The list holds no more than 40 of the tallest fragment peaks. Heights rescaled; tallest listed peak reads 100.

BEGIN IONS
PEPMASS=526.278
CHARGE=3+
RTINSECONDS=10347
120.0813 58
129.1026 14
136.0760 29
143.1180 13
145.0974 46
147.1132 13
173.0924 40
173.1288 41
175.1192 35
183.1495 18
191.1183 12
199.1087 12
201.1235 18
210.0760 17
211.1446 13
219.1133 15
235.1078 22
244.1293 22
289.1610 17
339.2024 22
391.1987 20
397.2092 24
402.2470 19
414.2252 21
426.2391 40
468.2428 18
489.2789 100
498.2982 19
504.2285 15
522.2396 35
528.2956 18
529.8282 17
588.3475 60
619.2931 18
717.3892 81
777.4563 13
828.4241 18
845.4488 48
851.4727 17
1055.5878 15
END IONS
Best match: TAAFMPLQEVSINR - 99%
Modified residues: none; Molecular formula: C69H113N19O21S; Theoretical neutral mass: 1575.8079 Da; Matched intensity: 77%
Peak labels: 175.1192 (y1) | 289.1610 (y2) | 402.2470 (y3) | 489.2789 (y4) | 588.3475 (y5) | 717.3892 (y6) | 845.4488 (y7) | 1055.5878 (y9) | 528.2956 (y9(2+)) | 173.0924 (b2) | 244.1293 (b3) | 391.1987 (b4) | 522.2396 (b5) | 619.2931 (b6) | 828.4241 (y7-NH3) | 414.2252 (y7-H2O(2+)) | 504.2285 (b5-H2O) | 145.0974 (a2) | 173.1288 (SI-CO internal) | 183.1495 (PL-CO internal) | 191.1183 (AF-CO internal) | 201.1235 (SI internal) | 211.1446 (PL internal) | 219.1133 (AF internal) | 339.2024 (PLQ internal) | 468.2428 (PLQE internal) | 120.0813 (imm. F)

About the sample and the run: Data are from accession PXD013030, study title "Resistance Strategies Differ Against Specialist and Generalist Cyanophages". Sample details: organism: Synechococcus; treatment: cyanophage infection. Digest: trypsin. Tandem mass spectra were obtained on Q Exactive by means of HCD fragmentation.